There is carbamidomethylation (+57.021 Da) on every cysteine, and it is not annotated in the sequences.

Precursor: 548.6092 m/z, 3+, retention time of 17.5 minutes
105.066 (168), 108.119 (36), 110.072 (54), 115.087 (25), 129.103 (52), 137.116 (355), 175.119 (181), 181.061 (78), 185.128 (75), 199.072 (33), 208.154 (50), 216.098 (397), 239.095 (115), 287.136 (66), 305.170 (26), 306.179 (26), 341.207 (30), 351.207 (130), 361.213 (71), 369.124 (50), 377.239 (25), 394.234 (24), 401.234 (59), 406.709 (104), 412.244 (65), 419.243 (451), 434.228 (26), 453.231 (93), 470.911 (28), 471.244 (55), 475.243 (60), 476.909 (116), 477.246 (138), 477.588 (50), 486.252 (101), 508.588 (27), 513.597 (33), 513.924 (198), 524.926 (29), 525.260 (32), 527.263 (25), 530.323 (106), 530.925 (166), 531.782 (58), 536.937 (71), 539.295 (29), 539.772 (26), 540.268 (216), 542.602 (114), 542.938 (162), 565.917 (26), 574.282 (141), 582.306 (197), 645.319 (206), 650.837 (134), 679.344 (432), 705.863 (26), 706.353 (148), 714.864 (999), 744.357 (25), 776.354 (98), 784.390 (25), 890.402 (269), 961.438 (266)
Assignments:
  175.119 y1
  406.709 y6^2
  475.243 y7^2
  531.782 y8^2
  582.306 y9^2
  650.837 y10^2
  679.344 y11^2
  453.231 y11^3
  714.864 y12^2
  476.909 y12^3
  216.098 b2
  287.136 b3
  705.863 y12-H2O^2
  706.353 y12-NH3^2
  199.072 b2-NH3
  542.602 p-H2O^3
  542.938 p-NH3^3
  110.072 Imm-H
  477.246 y12^3 M+1
Best match: SQAGHTLHHQESRR
Estimated confidence: 99%
Elemental formula: C66H106N28O22
Calculated mass: 1642.8036 Da
Error: +1.3 ppm
Organism: Homo sapiens
Neutral mass: 1642.806 Da

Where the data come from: Source species: Homo sapiens. Recorded for this sample: material: FFPE prostate tissue; extract: whole cell protein extract; method: super-SILAC spike-in, SAX fractionation, Q Exactive. Digestion enzyme: trypsin. MS2 fragmentation method: HCD.